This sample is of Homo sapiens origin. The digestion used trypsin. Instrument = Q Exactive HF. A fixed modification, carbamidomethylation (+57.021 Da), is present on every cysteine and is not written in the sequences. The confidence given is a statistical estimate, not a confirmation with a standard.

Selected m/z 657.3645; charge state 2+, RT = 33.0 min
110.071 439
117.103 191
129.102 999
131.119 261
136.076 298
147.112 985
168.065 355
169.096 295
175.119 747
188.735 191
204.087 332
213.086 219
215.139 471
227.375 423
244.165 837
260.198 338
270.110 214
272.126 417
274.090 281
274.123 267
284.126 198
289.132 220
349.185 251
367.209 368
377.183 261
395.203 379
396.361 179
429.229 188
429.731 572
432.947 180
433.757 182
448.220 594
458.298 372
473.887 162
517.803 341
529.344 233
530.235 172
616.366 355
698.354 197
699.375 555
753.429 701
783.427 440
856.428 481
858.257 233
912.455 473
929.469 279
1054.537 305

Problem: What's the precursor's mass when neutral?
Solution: 1312.714 Da [(m/z − 1.00728) × 2].

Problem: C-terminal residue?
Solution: That is lysine (K).

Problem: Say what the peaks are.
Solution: 147.112: y1 +K, 260.198: y2 +I, 458.298: y4 +PT, 529.344: y5 +A, 616.366: y6 +S, 753.429: y7 +H, 433.757: y8²⁺ +I, 517.803: y10²⁺ +PA, 377.183: b4, 448.220: b5 +A, 698.354: b7 +IH, 856.428: b9 +SA, 1054.537: b11 +PT, 129.102: y1-H2O, 349.185: a4, 110.071: imm. H

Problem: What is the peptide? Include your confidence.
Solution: (pyro)-QPAPAIHSAPTIK
Posterior probability: 99%

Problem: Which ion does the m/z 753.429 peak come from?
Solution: The signal at m/z 753.429 corresponds to y7, namely the last 7 residues (HSAPTIK), charge 1+.

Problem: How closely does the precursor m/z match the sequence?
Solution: The error is +0.4 ppm relative to the theoretical m/z of 657.3642.